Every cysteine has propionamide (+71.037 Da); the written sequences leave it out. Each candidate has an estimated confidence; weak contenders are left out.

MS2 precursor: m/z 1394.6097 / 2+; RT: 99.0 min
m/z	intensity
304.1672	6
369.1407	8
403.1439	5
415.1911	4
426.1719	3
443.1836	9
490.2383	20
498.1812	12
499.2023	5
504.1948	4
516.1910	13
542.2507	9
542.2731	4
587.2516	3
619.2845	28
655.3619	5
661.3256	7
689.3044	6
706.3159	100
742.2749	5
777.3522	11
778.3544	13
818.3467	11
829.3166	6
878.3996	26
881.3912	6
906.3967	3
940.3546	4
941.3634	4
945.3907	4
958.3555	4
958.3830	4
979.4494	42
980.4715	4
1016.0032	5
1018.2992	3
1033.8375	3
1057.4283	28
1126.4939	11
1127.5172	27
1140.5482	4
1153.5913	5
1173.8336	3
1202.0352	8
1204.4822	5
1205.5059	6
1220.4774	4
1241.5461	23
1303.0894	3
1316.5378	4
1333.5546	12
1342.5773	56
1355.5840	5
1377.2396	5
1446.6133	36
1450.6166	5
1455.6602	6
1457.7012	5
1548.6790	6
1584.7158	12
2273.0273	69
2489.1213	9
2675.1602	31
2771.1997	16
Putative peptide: [+42.0106]-AADSEPESEVFEITDFTTASEWER
ID confidence: near certain, 99%
Modified residues: acetylation on the N-terminus
Chemical formula: C121H174N28O48
Precursor mass error: +0.5 ppm
Intensity explained: 73%
Bonds covered: 19 of 23
Precursor neutral mass: 2787.205 Da
Residues the ladder does not order: A2-D3, S4-E5, P6-E7, E23-R24
Peak annotations:
304.1672	6	y2
369.1407	8	b4-H2O
403.1439	5	ADSE internal
415.1911	4	n/a
426.1719	3	n/a
443.1836	9	n/a
490.2383	20	y3
498.1812	12	b5-H2O
499.2023	5	n/a
504.1948	4	n/a
516.1910	13	b5
542.2507	9	n/a
542.2731	4	n/a
587.2516	3	n/a
619.2845	28	y4
655.3619	5	n/a
661.3256	7	n/a
689.3044	6	n/a
706.3159	100	y5
742.2749	5	b7
777.3522	11	y6
778.3544	13	n/a
818.3467	11	n/a
829.3166	6	b8
878.3996	26	y7
881.3912	6	n/a
906.3967	3	n/a
940.3546	4	b9-H2O
941.3634	4	b9-H2O iso1
945.3907	4	n/a
958.3555	4	b9
958.3830	4	n/a
979.4494	42	y8
980.4715	4	y16^2
1016.0032	5	n/a
1018.2992	3	n/a
1033.8375	3	n/a
1057.4283	28	b10
1126.4939	11	y9
1127.5172	27	n/a
1140.5482	4	n/a
1153.5913	5	n/a
1173.8336	3	n/a
1202.0352	8	n/a
1204.4822	5	b11
1205.5059	6	n/a
1220.4774	4	n/a
1241.5461	23	y10
1303.0894	3	n/a
1316.5378	4	n/a
1333.5546	12	b12
1342.5773	56	y11
1355.5840	5	n/a
1377.2396	5	n/a
1446.6133	36	b13
1450.6166	5	n/a
1455.6602	6	y12
1457.7012	5	n/a
1548.6790	6	n/a
1584.7158	12	y13
2273.0273	69	y19
2489.1213	9	y21
2675.1602	31	y23
2771.1997	16	n/a

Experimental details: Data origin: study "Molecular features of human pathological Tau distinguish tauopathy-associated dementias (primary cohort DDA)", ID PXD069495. The sample is from Homo sapiens. The sample: material: cerebral cortex; clinical group: chronic traumatic encephalopathy; extract: sarkosyl-insoluble fraction. Proteins were subjected to digestion with trypsin. Spectra were acquired on timsTOF Pro.